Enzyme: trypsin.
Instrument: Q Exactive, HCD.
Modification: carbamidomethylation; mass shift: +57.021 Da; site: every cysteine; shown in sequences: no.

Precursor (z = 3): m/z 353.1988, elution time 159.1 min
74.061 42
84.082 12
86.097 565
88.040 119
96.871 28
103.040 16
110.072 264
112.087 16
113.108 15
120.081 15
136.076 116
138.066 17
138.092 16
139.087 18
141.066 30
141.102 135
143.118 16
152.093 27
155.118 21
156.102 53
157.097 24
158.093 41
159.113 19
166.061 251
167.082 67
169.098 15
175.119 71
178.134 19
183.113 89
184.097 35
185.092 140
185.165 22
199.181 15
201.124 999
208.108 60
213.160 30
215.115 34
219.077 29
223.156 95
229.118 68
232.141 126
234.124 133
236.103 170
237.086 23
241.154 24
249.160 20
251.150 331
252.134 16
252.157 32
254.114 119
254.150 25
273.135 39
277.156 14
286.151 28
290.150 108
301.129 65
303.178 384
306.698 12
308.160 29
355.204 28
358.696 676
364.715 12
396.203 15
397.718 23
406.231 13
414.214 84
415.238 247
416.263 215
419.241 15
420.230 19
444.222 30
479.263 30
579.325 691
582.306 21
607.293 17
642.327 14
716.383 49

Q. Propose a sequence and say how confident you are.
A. DLIHYLAGR
Confidence: 99%
Not ruled out: none close

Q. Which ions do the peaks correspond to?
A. 86.097 imm L/I | 88.040 a1 | 110.072 imm H | 112.087 imm R-NH3 | 136.076 imm Y | 152.093 y3++ | 158.093 y1-NH3 | 175.119 y1 | 201.124 a2 | 215.115 y2-NH3 | 223.156 int(IH-CO) | 229.118 b2 | 232.141 y2 | 249.160 int(YL-CO) | 251.150 int(IH) | 273.135 int(HY-CO) | 277.156 int(YL) | 286.151 y3-NH3 | 301.129 int(HY) | 303.178 y3 | 358.696 y6++ | 414.214 int(IHY) | 415.238 y7++ | 416.263 y4 | 479.263 b4 | 579.325 y5 | 642.327 b5 | 716.383 y6

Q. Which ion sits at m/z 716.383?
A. That peak, m/z 716.383, is y6: the last 6 residues (HYLAGR), charge 1+.